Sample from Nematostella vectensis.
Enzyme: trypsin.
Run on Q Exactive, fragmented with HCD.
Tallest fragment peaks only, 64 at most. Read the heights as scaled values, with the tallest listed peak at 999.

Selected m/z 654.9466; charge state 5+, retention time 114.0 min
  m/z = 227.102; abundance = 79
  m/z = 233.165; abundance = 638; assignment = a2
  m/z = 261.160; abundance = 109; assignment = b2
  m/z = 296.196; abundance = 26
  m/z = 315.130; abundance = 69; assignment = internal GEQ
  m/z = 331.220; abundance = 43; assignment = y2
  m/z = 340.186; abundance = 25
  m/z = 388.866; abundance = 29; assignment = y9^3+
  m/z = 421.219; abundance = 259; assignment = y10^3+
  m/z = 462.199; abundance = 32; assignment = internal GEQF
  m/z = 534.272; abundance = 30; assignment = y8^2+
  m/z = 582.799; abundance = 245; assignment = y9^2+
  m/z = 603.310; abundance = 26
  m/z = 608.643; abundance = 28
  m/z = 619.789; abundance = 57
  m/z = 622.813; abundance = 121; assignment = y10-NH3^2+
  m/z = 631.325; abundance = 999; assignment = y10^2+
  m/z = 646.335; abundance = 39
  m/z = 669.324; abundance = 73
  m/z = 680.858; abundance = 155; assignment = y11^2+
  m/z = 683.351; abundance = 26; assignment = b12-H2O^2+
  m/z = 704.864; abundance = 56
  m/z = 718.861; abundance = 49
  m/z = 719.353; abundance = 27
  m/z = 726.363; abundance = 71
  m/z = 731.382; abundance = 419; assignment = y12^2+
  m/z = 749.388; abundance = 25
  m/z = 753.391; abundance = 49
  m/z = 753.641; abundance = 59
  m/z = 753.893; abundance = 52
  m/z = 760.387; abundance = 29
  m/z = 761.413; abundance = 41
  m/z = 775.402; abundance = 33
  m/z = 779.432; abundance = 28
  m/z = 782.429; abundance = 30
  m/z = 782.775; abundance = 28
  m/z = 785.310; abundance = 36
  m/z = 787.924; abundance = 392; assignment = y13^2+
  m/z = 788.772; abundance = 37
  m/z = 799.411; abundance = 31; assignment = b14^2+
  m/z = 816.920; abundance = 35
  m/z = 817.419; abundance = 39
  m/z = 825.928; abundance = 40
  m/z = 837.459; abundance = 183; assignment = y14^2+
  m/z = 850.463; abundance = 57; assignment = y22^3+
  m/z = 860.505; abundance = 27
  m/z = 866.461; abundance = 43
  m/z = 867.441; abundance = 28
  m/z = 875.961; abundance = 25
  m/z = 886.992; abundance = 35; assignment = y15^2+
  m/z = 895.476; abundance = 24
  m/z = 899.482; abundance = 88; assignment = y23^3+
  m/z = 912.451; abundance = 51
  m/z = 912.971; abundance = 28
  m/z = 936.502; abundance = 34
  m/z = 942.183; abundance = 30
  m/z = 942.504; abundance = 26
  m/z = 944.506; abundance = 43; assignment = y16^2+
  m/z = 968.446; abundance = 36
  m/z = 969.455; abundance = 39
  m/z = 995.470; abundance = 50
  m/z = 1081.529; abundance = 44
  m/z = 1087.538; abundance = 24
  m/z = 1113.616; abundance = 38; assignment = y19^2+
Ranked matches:
1. FIGEQFADHPIKDVVLTVPPFFNQAERR, probability 99%
Modified residues: none; Monoisotopic mass: 3269.6986 Da; Bonds covered: 14 of 27; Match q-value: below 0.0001; Protein: Hypoxia up-regulated protein 1 (NEMVEDRAFT_v1g172038, A7SM46); Protein positions: 153-180; Organism: Nematostella vectensis; Precursor neutral mass: 3269.697 Da